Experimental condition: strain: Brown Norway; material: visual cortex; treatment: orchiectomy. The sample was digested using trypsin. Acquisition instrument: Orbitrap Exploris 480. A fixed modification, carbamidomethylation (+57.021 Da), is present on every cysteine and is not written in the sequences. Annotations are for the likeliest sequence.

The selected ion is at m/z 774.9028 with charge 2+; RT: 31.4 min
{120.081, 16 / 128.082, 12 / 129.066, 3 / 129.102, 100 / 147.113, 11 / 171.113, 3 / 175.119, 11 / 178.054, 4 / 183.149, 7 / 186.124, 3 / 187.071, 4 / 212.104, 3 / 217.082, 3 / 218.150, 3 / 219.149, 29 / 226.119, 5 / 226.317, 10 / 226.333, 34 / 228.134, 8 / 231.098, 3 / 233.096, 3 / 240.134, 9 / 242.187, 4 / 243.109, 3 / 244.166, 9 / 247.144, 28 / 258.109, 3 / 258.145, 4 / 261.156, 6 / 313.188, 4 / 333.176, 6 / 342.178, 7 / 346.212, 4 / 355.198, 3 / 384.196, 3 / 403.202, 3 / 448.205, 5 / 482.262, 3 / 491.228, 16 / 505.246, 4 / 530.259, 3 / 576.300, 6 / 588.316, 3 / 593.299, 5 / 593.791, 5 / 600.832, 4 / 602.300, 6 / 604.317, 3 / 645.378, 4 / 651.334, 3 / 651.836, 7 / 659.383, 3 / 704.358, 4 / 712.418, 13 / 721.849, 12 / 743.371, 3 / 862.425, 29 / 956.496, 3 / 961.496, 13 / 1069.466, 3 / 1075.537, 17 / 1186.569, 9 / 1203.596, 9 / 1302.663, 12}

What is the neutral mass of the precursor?
M = (m/z − 1.00728) × 2 = 1547.791 Da.

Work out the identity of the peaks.
147.11 (y1 +K) | 333.18 (y3 +GE) | 448.21 (y4 +D) | 576.30 (y5 +K) | 704.36 (y6 +Q) | 862.43 (y8 +SA) | 961.50 (y9 +V) | 1075.54 (y10 +N) | 1203.60 (y11 +Q) | 602.30 (y11++) | 1302.66 (y12 +V) | 651.84 (y12++) | 247.14 (b2 +FV) | 346.21 (b3 +V) | 588.32 (b5 +QN) | 129.10 (y1-H2O) | 258.15 (y2-H2O) | 1186.57 (y11-NH3) | 593.30 (y11-H2O++) | 593.79 (y11-NH3++) | 219.15 (a2) | 342.18 (int VQN) | 120.08 (immonium F)

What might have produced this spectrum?
FVVQNVSAQKDGEK, probability 99%

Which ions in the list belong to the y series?
y1, y3, y4, y5, y6, y8, y9, y10, y11 and y12.

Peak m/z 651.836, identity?
m/z 651.836 is y12++: the last 12 residues (VQNVSAQKDGEK), charge 2+.